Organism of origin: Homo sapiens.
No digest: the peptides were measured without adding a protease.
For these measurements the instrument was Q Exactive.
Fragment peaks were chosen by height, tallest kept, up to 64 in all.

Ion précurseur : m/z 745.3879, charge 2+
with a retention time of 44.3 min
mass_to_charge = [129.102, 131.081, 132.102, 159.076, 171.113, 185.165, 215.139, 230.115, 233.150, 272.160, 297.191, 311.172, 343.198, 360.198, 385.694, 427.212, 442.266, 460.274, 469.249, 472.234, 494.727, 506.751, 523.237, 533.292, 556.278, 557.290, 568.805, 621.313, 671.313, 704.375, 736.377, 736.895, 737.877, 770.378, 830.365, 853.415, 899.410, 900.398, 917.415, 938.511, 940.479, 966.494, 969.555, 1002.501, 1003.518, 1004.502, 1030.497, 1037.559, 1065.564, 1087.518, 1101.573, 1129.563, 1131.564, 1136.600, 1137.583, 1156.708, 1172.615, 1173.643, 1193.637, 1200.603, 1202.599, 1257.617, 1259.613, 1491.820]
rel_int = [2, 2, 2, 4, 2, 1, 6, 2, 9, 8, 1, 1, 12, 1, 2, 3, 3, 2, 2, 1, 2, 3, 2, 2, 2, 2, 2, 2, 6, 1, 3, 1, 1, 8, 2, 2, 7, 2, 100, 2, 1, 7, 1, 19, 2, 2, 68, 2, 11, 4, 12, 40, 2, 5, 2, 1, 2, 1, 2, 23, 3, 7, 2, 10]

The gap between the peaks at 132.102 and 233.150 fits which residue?
The step is 101.048; threonine (T) has residue mass 101.048 and matches it.

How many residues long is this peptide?
Peptide length = 14 residues.

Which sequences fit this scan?
* SPRQSDVM[Oxidation]IVAGTL, 0.99

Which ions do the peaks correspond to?
917.42: b8 | 1030.50: b9 | 1129.56: b10 | 1200.60: b11 | 1002.50: a9 | 1101.57: a10 | 343.20: y4-18 | 1065.56: b10-64 | 233.15: y2 | 770.38: b7 | 272.16: y3-18 | 966.49: b9-64 | 899.41: b8-18 | 1257.62: b12 | 671.31: b6 | 215.14: y2-18 | 1136.60: b11-64 | 159.08: internal GT | 736.38: precursor-18^2 | 442.27: y5-18 | 506.75: b9-18^2 | 132.10: y1 | 385.69: b7^2 | 1172.62: a11 | 1131.56: y11-18 | 230.12: internal AGT | 1003.52: y10-18 | 556.28: b5 | 131.08: internal GT-28 | 469.25: b4 | 853.42: b8-64 | 171.11: internal VA | 900.40: b8-17 | 460.27: y5

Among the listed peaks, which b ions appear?
b4, b5, b6, b7, b8, b9, b10, b11 and b12.

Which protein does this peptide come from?
NADH dehydrogenase [ubiquinone] iron-sulfur protein 7, mitochondrial (NDUFS7, O75251), residues 113 to 126.